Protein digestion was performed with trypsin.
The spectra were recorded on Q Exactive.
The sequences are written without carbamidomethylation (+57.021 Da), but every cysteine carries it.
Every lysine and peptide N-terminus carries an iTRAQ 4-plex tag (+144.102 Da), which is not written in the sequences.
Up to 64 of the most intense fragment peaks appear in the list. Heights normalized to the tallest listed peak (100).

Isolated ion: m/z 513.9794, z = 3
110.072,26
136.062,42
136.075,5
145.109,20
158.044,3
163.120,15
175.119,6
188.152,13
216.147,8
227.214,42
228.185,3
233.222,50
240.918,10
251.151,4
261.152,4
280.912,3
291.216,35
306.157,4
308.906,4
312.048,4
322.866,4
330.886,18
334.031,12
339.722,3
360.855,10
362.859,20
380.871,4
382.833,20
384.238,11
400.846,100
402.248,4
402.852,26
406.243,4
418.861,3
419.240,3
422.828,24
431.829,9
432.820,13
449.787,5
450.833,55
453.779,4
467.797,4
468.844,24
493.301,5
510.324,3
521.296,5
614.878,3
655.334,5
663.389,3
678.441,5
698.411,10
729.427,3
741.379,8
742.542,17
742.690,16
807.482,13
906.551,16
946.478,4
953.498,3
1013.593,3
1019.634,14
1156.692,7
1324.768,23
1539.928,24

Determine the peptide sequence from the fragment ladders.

The 3+ precursor ion, m/z 513.9794, has neutral mass 1538.916 Da.

y series read C-terminus first; origin at water plus a proton (19.018):
y1 291.216: +272.198 = K(+144.10)
y2 406.243: +115.027 = D
y3 678.441: +272.198 = K(+144.10)
y4 807.482: +129.041 = E
y5 906.551: +99.069 = V
y6 1019.634: +113.083 = L/I
y7 1156.692: +137.058 = H
Last y ion to whole peptide (MH+): 383.23 = a stretch that the mass alone does not identify

For the b series, read from the N-terminus and start from a proton (1.007):
b1 216.147: +215.140 = A with the terminal +144.10
b3 384.238: +168.091 = a gap that may be A + P (this step gives no order)
b4 521.296: +137.058 = H

These steps get as far as A[168.091 Da]HLVEKDK, leaving the gaps open. Leu and Ile weigh the same, so both are written L.

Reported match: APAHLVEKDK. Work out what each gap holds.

Gap 168.091 -> PA (168.090)
Its calculated mass is 1538.915 Da, and the precursor gives 1538.916.

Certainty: 99%
Peak assignments: {"291.216": "y1", "406.243": "y2", "678.441": "y3", "339.722": "y3++", "807.482": "y4", "906.551": "y5", "453.779": "y5++", "1019.634": "y6", "510.324": "y6++", "1156.692": "y7", "216.147": "b1", "384.238": "b3", "521.296": "b4", "261.152": "b4++", "188.152": "a1", "493.301": "a4", "1539.928": "p", "306.157": "internal PAH", "419.240": "internal PAHL", "110.072": "immonium H", "145.109": "intact tag"}